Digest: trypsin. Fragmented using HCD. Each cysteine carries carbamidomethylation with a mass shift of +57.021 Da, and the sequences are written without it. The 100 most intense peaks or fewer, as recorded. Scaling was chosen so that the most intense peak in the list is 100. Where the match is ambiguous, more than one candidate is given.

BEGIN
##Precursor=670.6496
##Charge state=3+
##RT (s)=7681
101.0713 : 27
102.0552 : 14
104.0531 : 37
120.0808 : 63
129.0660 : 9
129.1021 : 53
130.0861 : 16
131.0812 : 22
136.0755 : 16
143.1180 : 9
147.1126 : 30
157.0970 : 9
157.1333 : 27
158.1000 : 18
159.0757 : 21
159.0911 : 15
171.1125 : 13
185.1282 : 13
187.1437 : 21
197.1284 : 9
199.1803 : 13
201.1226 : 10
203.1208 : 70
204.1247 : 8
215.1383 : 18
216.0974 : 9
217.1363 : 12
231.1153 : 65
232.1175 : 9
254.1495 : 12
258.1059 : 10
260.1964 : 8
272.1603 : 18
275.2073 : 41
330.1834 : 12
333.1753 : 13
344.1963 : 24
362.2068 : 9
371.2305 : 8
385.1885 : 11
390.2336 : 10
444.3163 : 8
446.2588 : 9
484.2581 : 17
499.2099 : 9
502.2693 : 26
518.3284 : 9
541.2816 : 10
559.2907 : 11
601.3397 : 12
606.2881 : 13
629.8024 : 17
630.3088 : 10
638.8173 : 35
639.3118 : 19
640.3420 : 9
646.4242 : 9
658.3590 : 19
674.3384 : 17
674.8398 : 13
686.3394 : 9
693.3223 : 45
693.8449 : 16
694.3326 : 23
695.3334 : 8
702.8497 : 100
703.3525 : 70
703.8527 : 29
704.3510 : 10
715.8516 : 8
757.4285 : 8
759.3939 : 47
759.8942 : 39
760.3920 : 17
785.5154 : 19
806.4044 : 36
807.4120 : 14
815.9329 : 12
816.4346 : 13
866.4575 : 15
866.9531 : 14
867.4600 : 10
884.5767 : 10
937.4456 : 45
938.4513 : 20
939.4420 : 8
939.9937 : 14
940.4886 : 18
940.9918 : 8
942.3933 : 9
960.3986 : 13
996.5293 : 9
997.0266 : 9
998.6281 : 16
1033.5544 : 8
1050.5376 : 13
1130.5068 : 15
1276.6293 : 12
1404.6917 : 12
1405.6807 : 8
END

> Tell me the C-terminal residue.
K (lysine).

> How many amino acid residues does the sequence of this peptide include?
Residues: 18.

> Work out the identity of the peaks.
[(147.1126, "y(1)"), (333.1753, "y(3)"), (446.2588, "y(4)"), (606.2881, "y(5)"), (693.3223, "y(6)"), (806.4044, "y(7)"), (937.4456, "y(8)"), (1050.5376, "y(9)"), (159.0757, "b(2)"), (960.3986, "b(9)"), (129.1021, "y(1)-H2O"), (130.0861, "y(1)-NH3"), (499.2099, "b(6)-H2O"), (942.3933, "b(9)-H2O"), (131.0812, "a(2)"), (258.1059, "int. GEA"), (101.0713, "imm. Q"), (102.0552, "imm. E"), (104.0531, "imm. M"), (159.0911, "imm. W"), (694.3326, "y(6) 13C"), (695.3334, "y(6) 13C2"), (807.4120, "y(7) 13C"), (938.4513, "y(8) 13C"), (939.4420, "y(8) 13C2")]

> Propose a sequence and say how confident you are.
SATGEAWQEIMLSCLGEK, high
Likely also present: LTQNVDLLALLK (2+), giving b(2) 215.1383, y(2) 260.1964, y(4) 444.3163, y(7) 785.5154, y(8) 884.5767, y(9) 998.6281